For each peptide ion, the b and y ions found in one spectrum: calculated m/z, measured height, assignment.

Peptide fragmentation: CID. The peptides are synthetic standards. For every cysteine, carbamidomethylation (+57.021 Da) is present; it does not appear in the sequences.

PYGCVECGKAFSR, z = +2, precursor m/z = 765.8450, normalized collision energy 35
261.123 5 b2
262.151 5 y2
318.145 9 b3
409.219 13 y3
477.727 1 y8^2
478.175 14 b4
480.257 31 y4
527.261 4 y9^2
577.244 10 b5
607.276 11 y10^2
608.352 7 y5
635.787 100 y11^2
665.373 27 y6
706.286 16 b6
717.319 70 y12^2
825.404 47 y7
866.317 6 b7
923.339 1 b8
954.446 65 y8
1051.434 17 b9
1053.515 33 y9
1122.471 8 b10
1213.545 9 y10
1269.539 9 b11
1270.567 38 y11
1356.571 4 b12
1433.630 3 y12

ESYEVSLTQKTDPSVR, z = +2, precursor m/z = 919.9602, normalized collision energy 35
361.219 1 y3
380.145 2 b3
458.272 99 y4
509.188 2 b4
573.299 4 y5
608.256 2 b5
616.336 2 y11^2
665.870 4 y12^2
674.347 9 y6
691.328 3 b12^2
730.391 4 y13^2
802.442 10 y7
808.372 1 b7
811.923 6 y14^2
855.439 3 y15^2
909.420 1 b8
930.500 5 y8
1031.548 17 y9
1037.479 2 b9
1144.632 5 y10
1165.573 2 b10
1231.664 16 y11
1266.621 5 b11
1330.733 4 y12
1381.648 100 b12
1664.801 2 b15

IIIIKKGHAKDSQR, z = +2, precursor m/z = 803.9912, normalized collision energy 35
227.175 3 b2
340.259 18 b3
390.210 28 y3
453.344 9 b4
505.237 11 y4
513.776 5 y9^2
577.823 12 y10^2
581.438 3 b5
633.331 6 y5
634.365 24 y11^2
690.907 31 y12^2
704.369 12 y6
709.533 15 b6
716.935 3 b13^2
747.449 6 y13^2
766.555 9 b7
841.427 17 y7
898.449 100 y8
903.614 8 b8
974.651 7 b9
1026.544 56 y9
1102.746 7 b10
1154.639 14 y10
1217.773 25 b11
1267.723 3 y11
1380.807 2 y12
1432.863 2 b13

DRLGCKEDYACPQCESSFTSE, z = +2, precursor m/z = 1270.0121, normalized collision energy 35
602.271 9 b5
657.273 2 y6
730.366 13 b6
786.315 2 y7
859.409 20 b7
877.358 5 b14^2
941.879 9 b15^2
946.346 9 y8
969.380 2 y16^2
974.436 70 b8
985.396 8 b16^2
1028.911 8 b17^2
1049.395 2 y17^2
1074.404 3 y9
1077.906 2 y18^2
1102.446 15 b18^2
1134.448 2 y19^2
1137.499 22 b9
1152.970 30 b19^2
1171.457 90 y10
1196.486 22 b20^2
1208.536 54 b10
1212.499 100 y20^2
1331.488 26 y11
1368.567 42 b11
1402.525 6 y12
1465.620 5 b12
1565.588 22 y13
1593.678 20 b13
1680.615 3 y14
1753.709 3 b14
1809.658 2 y15
1882.752 13 b15
1937.753 3 y16
1969.784 2 b16

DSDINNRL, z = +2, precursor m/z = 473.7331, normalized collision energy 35
203.066 10 b2
288.203 4 y2
315.190 2 y5^2
318.093 26 b3
372.704 10 y6^2
402.246 17 y3
408.186 13 b7^2
416.220 6 y7^2
431.177 31 b4
516.289 100 y4
545.220 5 b5
629.373 24 y5
659.263 2 b6
744.400 30 y6
815.364 8 b7

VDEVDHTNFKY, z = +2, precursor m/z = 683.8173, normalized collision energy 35
215.103 6 b2
310.176 19 y2
344.145 22 b3
405.201 2 y6^2
443.214 6 b4
455.699 3 b8^2
457.245 9 y3
462.714 3 y7^2
512.248 6 y8^2
529.233 2 b9^2
558.241 8 b5
571.287 13 y4
576.770 58 y9^2
593.280 38 b10^2
634.283 29 y10^2
672.335 16 y5
695.299 11 b6
796.347 10 b7
809.394 19 y6
910.390 25 b8
924.421 29 y7
1023.489 11 y8
1057.458 100 b9
1152.532 6 y9
1185.553 6 b10
1267.559 1 y10

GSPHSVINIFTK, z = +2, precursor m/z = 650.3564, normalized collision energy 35
248.160 4 y2
379.172 5 b4
395.229 6 y3
396.704 1 b8^2
417.758 5 y7^2
466.204 4 b5
508.313 5 y4
526.780 1 b10^2
529.803 10 y9^2
565.273 7 b6
577.304 2 b11^2
578.330 100 y10^2
621.846 2 y11^2
622.356 24 y5
678.357 4 b7
735.440 20 y6
792.400 3 b8
834.508 13 y7
905.484 6 b9
921.540 35 y8
1052.552 5 b10
1058.599 15 y9
1153.600 3 b11

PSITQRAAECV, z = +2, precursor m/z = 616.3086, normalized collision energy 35
185.092 4 b2
278.117 23 y2
298.176 9 b3
342.195 3 b6^2
399.224 8 b4
407.159 6 y3
413.233 8 b8^2
467.724 3 y8^2
478.197 18 y4
524.266 5 y9^2
527.282 8 b5
549.234 20 y5
557.769 100 b10^2
567.782 19 y10^2
683.383 16 b6
705.335 15 y6
754.421 17 b7
825.458 57 b8
833.393 21 y7
934.441 43 y8
954.500 61 b9
1047.525 19 y9
1114.531 2 b10
1134.557 9 y10